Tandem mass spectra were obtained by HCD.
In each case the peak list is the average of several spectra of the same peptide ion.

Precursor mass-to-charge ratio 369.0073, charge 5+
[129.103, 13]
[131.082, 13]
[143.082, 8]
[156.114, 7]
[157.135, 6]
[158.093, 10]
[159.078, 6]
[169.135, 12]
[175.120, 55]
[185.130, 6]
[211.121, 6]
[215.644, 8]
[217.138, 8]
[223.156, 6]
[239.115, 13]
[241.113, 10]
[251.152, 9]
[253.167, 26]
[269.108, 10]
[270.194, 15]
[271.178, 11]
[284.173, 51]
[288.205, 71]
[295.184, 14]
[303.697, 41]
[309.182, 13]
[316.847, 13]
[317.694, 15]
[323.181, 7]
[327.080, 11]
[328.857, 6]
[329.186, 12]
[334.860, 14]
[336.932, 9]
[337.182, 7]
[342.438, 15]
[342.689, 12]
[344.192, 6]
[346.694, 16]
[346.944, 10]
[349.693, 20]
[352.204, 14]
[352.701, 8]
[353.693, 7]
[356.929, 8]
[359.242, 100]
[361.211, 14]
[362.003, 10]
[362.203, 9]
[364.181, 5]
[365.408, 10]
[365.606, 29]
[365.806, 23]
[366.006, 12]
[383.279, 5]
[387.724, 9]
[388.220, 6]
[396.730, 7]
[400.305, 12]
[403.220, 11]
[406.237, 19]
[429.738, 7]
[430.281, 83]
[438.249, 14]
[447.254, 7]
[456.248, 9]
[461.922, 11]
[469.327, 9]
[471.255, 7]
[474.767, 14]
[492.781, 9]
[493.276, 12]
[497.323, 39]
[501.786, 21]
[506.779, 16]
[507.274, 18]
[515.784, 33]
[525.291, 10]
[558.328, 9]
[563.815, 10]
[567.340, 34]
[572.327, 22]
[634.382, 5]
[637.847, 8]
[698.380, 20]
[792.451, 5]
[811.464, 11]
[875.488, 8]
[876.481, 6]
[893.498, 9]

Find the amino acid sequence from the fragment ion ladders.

The precursor at m/z 369.0073, charge 5+, has a neutral mass of 1840.000 Da.

The y ions, taken from the C-terminus, build up from water plus a proton (19.018):
y1 175.120: +156.102 = R
y2 288.205: +113.085 = L/I
y3 359.242: +71.037 = A
y4 430.281: +71.039 = A
y5 567.340: +137.059 = H
y6 698.380: +131.040 = M
y7 811.464: +113.084 = L/I
The whole peptide (MH+) lies 1029.54 above the last y ion, matching a gap of unknown composition

The b ions, taken from the N-terminus, build up from a proton (1.007):
b2 270.194: +269.187 = perhaps L/I + R (order unknown)
b3 383.279: +113.085 = L/I
b4 497.323: +114.044 = N
b5 634.382: +137.059 = H
b7 792.451: +158.069 = perhaps A + S, or G + T (order unknown)
b8 893.498: +101.047 = T

Given the precursor mass, the b ion at 893.498 and the y ion at 811.464 break bonds that are 137.05 apart: H

Result: {269.187}LNH{158.069}THLMHAALR, incomplete where a mass is shown. Leu and Ile weigh the same, so both are written L.

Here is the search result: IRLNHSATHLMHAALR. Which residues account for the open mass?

IR accounts for the 269.187 gap (calc. 269.185).
SA accounts for the 158.069 gap (calc. 158.069).
Whole peptide: calculated 1840.000 Da, measured 1840.000.

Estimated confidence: almost certain
Fragment ions: y1 = 175.120, y2 = 288.205, y3 = 359.242, y4 = 430.281, y4 2+ = 215.644, y5 = 567.340, y5 2+ = 284.173, y6 = 698.380, y6 2+ = 349.693, y7 = 811.464, y7 2+ = 406.237, y8 2+ = 474.767, y8 3+ = 316.847, y9 2+ = 525.291, y11 3+ = 403.220, b2 = 270.194, b3 = 383.279, b4 = 497.323, b5 = 634.382, b5 2+ = 317.694, b6 2+ = 361.211, b7 = 792.451, b7 2+ = 396.730, b8 = 893.498, b8 2+ = 447.254, b9 2+ = 515.784, b9 3+ = 344.192, b10 2+ = 572.327, b11 2+ = 637.847, b12 3+ = 471.255, y1-NH3 = 158.093, y2-NH3 = 271.178, b2-NH3 = 253.167, b5-NH3 2+ = 309.182, b6-H2O 2+ = 352.204, b6-NH3 2+ = 352.701, b7-H2O 2+ = 387.724, b7-NH3 2+ = 388.220, b8-H2O = 875.488, b8-NH3 = 876.481, b8-H2O 2+ = 438.249, b9-H2O 2+ = 506.779, b9-NH3 2+ = 507.274, b10-NH3 2+ = 563.815, a4 = 469.327, prec-H2O 5+ = 365.408, prec-NH3 5+ = 365.606, internal-SA-CO = 131.082, internal-AA = 143.082, internal-AL-CO = 157.135, internal-SA = 159.078, internal-AL = 185.130, internal-TH-CO = 211.121, internal-HL-CO = 223.156, internal-TH = 239.115, internal-MH-CO = 241.113, internal-HL = 251.152, internal-MH = 269.108, prec-NH3 5+ isotope = 365.806, prec-NH3 5+ 2nd isotope = 366.006